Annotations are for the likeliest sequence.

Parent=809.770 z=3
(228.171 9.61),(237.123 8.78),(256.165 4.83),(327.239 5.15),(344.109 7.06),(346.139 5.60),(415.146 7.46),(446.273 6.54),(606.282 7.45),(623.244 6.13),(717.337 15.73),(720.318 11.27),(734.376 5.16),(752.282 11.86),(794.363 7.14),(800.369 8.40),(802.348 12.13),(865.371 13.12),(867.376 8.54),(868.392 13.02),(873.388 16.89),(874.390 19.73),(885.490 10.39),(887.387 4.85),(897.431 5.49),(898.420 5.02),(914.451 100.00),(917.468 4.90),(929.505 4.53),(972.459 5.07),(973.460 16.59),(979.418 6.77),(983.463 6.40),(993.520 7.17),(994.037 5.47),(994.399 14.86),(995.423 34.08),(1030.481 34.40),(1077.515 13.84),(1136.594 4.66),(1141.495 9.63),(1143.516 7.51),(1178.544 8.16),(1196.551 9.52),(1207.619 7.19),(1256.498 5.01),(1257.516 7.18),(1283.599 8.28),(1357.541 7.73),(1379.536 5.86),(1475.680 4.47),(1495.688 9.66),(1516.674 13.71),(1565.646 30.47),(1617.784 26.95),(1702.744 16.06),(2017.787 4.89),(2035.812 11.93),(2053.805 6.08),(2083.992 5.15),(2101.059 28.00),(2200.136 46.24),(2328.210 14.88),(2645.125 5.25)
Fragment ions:
y8: 885.490
y10 +NH: 1136.594
y11 +A: 1207.619
y18^2: 993.520
y19 +D: 2101.059
y20 +V: 2200.136
y21 +K: 2328.210
b2 +VK: 228.171
b3 +V: 327.239
Matches:
- VKVDGAYVQFLANHGNLAQNIR (90%)
Modified residues: none
Backbone bonds with an ion: 7 of 21
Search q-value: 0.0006
Neutral mass: 2426.288 Da

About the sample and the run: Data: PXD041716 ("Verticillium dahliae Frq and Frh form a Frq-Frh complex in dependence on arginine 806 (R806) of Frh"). The specimen is from Verticillium dahliae JR2. Recorded for this sample: strain: JR2; material: mycelium; medium: simulated xylem medium; time: 2 days; extract: GFP pull-down eluate. Digestion: trypsin. The spectra were recorded on Q Exactive HF. Where isotope peaks gave a fragment's charge, it was converted to its singly charged m/z.